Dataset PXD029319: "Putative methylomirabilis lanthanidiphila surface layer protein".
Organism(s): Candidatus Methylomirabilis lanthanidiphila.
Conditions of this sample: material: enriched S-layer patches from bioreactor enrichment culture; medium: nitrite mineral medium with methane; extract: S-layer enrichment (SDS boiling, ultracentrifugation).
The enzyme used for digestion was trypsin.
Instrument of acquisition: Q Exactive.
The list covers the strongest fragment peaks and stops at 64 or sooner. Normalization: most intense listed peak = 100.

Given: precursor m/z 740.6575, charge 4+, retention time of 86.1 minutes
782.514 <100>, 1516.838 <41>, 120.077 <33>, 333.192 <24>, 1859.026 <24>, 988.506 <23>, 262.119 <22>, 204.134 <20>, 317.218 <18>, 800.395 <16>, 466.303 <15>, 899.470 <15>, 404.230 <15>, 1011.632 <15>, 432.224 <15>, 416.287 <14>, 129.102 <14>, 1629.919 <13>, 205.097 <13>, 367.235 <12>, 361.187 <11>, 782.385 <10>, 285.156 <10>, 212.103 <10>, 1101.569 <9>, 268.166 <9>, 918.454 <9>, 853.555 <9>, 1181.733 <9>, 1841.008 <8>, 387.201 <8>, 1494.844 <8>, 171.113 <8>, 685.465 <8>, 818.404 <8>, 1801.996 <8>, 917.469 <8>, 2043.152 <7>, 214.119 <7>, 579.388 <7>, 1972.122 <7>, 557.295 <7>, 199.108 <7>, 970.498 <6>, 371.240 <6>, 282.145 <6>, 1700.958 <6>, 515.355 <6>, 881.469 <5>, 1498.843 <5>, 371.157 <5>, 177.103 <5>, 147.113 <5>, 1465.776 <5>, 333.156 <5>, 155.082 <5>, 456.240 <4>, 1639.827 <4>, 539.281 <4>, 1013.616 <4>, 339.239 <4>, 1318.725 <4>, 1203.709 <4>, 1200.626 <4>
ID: FGGVAPTTSVALGTALPTDGIGTAPGLVVIGK, carrying a sodium ion in place of a proton (+21.982 Da) at an undetermined site
Match probability: 90%
Species: Candidatus Methylomirabilis
Measured neutral mass: 2958.601 Da
Fragment ions:
- 782.514: y8
- 1516.838: y16
- 333.192: a4
- 1859.026: y20
- 988.506: b11
- 262.119: b3
- 204.134: y2
- 317.218: y3
- 800.395: b9-H2O
- 466.303: internal-PGLVV
- 899.470: b10-H2O
- 404.230: a5
- 432.224: b5
- 416.287: y4
- 129.102: y1-H2O
- 1629.919: y17
- 205.097: b2
- 367.235: internal-PGLV
- 361.187: b4
- 285.156: internal-GGVA
- 268.166: internal-VAP
- 853.555: y9
- 1181.733: y13
- 1841.008: y20-H2O
- 171.113: internal-VA
- 685.465: y7
- 818.404: b9
- 1801.996: y19
- 917.469: b10
- 2043.152: y22
- 214.119: internal-GGV
- 579.388: internal-PGLVVI
- 1972.122: y21
- 557.295: internal-PTTSVA
- 199.108: internal-PT
- 970.498: b11-H2O
- 1700.958: y18
- 515.355: y5
- 177.103: a2
- 147.113: y1
- 155.082: internal-PG
- 1318.725: y14